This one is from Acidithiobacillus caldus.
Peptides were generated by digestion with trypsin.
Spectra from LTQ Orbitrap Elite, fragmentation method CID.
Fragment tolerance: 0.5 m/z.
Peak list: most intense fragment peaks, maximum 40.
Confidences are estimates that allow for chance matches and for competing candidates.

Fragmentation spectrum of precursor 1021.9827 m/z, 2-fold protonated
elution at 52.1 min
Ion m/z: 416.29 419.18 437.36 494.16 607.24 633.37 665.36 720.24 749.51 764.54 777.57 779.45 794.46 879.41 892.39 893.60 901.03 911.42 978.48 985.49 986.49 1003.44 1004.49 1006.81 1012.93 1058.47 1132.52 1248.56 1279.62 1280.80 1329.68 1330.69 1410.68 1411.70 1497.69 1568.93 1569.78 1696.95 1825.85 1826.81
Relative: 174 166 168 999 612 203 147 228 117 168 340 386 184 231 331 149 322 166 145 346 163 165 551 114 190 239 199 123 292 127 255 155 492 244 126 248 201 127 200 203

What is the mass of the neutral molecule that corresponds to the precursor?
Using (m/z − 1.00728) × 2, the mass is 2041.951 Da.

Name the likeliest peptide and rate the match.
IEQDLDRDFFMSAQEAK [high]

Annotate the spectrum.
{"y6": 633.37, "y11^2": 665.36, "b12^2": 749.51, "y7": 764.54, "y13^2": 779.45, "y15^2": 901.03, "y8": 911.42, "b8": 985.49, "b8 M+1": 986.49, "parent-18^2": 1012.93, "y9": 1058.47, "b9": 1132.52, "b10": 1279.62, "b10 M+1": 1280.80, "y11": 1329.68, "y11 M+1": 1330.69, "b11": 1410.68, "b11 M+1": 1411.70, "b12": 1497.69, "b14": 1696.95, "b15": 1825.85, "b15 M+1": 1826.81}

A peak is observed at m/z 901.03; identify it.
m/z 901.03, ion y15^2, the last 15 residues (QDLDRDFFMSAQEAK), charge 2+.